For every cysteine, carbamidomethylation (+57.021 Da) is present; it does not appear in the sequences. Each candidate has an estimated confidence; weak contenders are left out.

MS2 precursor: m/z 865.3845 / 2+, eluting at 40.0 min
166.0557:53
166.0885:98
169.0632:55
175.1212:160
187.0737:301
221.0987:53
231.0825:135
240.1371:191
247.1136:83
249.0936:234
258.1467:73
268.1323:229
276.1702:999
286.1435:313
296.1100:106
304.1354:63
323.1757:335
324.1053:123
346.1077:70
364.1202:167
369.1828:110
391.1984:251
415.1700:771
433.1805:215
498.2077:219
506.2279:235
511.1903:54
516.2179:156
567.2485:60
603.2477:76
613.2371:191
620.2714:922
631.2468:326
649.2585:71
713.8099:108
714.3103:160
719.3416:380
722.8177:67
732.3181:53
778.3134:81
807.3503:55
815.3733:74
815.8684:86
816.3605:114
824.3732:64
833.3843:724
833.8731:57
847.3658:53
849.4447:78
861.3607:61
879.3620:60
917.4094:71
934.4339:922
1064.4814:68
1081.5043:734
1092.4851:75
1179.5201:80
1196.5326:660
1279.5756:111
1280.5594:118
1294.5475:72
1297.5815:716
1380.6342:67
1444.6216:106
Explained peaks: 175.12 y1+ | 276.17 y2+ | 391.20 y3+ | 506.23 y4+ | 620.27 y5+ | 719.34 y6+ | 833.38 y7+ | 934.43 y8+ | 1081.50 y9+ | 1196.53 y10+ | 1297.58 y11+ | 1444.62 y12+ | 722.82 y12++ | 187.07 b2+ | 286.14 b3+ | 433.18 b4+ | 649.26 b6+ | 603.25 y5-NH3+ | 815.37 y7-H2O+ | 816.36 y7-NH3+ | 917.41 y8-NH3+ | 1064.48 y9-NH3+ | 1279.58 y11-H2O+ | 1280.56 y11-NH3+ | 713.81 y12-H2O++ | 169.06 b2-H2O+ | 268.13 b3-H2O+ | 369.18 b4-CH4SO+ | 415.17 b4-H2O+ | 516.22 b5-H2O+ | 631.25 b6-H2O+ | 778.31 b7-H2O+ | 879.36 b8-H2O+ | 1092.49 b10-H2O+ | 258.15 a3+ | 221.10 internal M[+15.9949]T-CO | 231.08 internal M[+15.9949]T-H2O | 247.11 internal VM[+15.9949] | 249.09 internal M[+15.9949]T | 304.14 internal GVM[+15.9949] | 364.12 internal M[+15.9949]TD | 511.19 internal M[+15.9949]TDF | 714.31 y12-H2O++ iso1
Peptide candidates: {"EGVM[+15.9949]TDFTNVNDDTR": "99%"}
Calculated mass: 1728.7261 Da
Matched intensity: 84%
Cleavages seen: 13 of 14
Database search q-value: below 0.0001
Measured neutral mass: 1728.754 Da

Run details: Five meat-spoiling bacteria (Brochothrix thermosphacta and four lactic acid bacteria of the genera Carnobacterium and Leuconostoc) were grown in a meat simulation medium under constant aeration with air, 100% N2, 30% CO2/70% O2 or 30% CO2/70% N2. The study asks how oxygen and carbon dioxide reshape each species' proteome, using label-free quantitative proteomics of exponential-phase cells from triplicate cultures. Conditions of this sample: material: bacterial cells; medium: meat simulation medium; time: exponential growth phase. Proteins were proteolysed with trypsin. The fragmentation method was HCD, and the measurements were made on Q Exactive HF-X.